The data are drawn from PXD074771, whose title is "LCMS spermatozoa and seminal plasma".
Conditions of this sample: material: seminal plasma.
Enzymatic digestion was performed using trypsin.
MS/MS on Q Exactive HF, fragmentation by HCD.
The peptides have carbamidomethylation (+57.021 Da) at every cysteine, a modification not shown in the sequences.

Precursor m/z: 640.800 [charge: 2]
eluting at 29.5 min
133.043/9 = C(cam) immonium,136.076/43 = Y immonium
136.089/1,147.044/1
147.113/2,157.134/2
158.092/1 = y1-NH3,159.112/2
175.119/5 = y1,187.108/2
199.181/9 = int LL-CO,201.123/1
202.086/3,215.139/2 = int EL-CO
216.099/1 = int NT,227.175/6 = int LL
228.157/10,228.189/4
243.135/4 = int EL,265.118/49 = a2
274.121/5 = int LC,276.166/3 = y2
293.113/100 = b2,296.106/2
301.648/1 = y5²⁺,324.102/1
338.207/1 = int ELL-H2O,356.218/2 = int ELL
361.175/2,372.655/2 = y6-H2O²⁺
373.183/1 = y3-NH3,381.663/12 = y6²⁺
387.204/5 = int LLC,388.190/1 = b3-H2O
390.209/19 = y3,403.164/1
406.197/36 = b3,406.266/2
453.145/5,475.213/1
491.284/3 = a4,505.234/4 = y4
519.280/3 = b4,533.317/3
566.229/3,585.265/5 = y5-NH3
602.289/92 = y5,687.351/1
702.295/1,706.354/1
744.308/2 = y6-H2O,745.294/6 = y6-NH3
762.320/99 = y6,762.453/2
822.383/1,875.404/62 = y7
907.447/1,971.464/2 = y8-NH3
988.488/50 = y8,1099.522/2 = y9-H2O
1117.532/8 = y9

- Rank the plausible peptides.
  YELLCPDNTR
Certainty: 99%
Could also be: n/a

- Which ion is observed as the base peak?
  The signal at m/z 293.113 is annotated b2: the first 2 residues (YE), charge 1+.

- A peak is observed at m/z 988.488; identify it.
  Peak at m/z 988.488, assigned y8: the last 8 residues (LLCPDNTR), charge 1+.

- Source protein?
  Lactotransferrin (LTF, O77811), residues 233 to 242.

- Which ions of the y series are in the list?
  y1, y2, y3, y4, y5, y6, y7, y8 and y9.